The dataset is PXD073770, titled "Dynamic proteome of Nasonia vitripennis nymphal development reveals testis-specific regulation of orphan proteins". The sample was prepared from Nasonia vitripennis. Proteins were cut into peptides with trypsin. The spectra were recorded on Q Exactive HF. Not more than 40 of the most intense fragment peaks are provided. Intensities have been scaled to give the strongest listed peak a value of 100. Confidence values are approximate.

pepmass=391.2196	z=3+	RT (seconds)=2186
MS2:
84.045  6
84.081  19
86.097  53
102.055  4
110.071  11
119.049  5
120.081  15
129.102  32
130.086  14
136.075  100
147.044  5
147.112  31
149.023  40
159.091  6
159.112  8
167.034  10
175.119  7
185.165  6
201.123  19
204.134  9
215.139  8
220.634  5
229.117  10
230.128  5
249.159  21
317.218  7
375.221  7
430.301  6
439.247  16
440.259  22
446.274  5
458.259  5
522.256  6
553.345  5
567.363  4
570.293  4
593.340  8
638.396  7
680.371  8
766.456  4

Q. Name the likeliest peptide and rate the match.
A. YLEQAHIGIK
Match confidence: near certain

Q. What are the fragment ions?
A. 84.045 is immonium E-H2O | 84.081 is immonium K-NH3 | 86.097 is immonium L/I | 102.055 is immonium E | 110.071 is immonium H | 129.102 is y1-H2O | 130.086 is y1-NH3 | 136.075 is immonium Y | 147.112 is y1 | 159.112 is y3^2 | 249.159 is a2 | 317.218 is y3 | 375.221 is y7-NH3^2 | 430.301 is y4 | 439.247 is y8-H2O^2 | 567.363 is y5 | 638.396 is y6 | 766.456 is y7

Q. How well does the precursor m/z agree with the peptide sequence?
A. The computed m/z is 391.2205; the error is therefore -2.3 ppm.